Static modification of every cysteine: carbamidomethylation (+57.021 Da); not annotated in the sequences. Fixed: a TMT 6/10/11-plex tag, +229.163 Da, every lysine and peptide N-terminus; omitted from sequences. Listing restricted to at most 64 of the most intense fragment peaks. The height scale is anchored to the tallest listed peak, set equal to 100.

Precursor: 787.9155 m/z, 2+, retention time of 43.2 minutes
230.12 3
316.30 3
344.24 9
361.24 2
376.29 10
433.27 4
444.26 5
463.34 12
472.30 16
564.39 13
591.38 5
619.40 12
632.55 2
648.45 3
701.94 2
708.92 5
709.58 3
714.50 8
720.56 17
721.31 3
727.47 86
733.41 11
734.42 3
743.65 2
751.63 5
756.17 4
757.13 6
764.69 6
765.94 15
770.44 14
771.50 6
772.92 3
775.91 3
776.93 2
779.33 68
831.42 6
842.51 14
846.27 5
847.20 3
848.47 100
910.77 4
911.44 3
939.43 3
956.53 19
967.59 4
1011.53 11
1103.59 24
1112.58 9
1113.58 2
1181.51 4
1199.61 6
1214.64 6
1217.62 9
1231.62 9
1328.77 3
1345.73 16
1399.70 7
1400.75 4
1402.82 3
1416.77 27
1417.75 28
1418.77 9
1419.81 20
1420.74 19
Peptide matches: {"NQFNDYTSK": "99%"}
Modified residues: only the fixed ones | Formula: C64[13C]8H109N15[15N]2O22 | Error: +1.4 ppm | Matched intensity: 63% | Backbone bonds with an ion: 8 of 8 | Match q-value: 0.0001 | From protein: Cholinesterase (BCHE, P06276) | Position in protein: 587-595 | Organism: Homo sapiens | Precursor neutral mass: 1573.816 Da
Peak identities: [(316.30, "a1"), (344.24, "b1"), (376.29, "y1"), (444.26, "a2"), (463.34, "y2"), (472.30, "b2"), (564.39, "y3"), (591.38, "a3"), (619.40, "b3"), (709.58, "y4-H2O"), (727.47, "y4"), (733.41, "b4"), (734.42, "b4+i"), (779.33, "prec-H2O^2"), (831.42, "b5-NH3"), (842.51, "y5"), (848.47, "b5"), (939.43, "y6-NH3"), (956.53, "y6"), (1011.53, "b6"), (1103.59, "y7"), (1112.58, "b7"), (1113.58, "b7+i"), (1181.51, "b8-H2O"), (1199.61, "b8"), (1214.64, "y8-NH3"), (1231.62, "y8")]

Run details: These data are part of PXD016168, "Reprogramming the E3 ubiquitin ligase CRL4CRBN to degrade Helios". Sample source (organism): Homo sapiens. Sample details: run type: fraction series; strain: Jurkat; material: cells; health: T-cell acute lymphoblastic leukemia cell line; time: 4 hours; tmt channels: vehicle (DMSO) x3, ALV1 1 µM, ALV2 1 µM; fraction: 8. Protease for the digest: trypsin. Fragment spectra were generated by CID and measured on Orbitrap Fusion Lumos. Fragment m/z values are accurate only to about 0.5.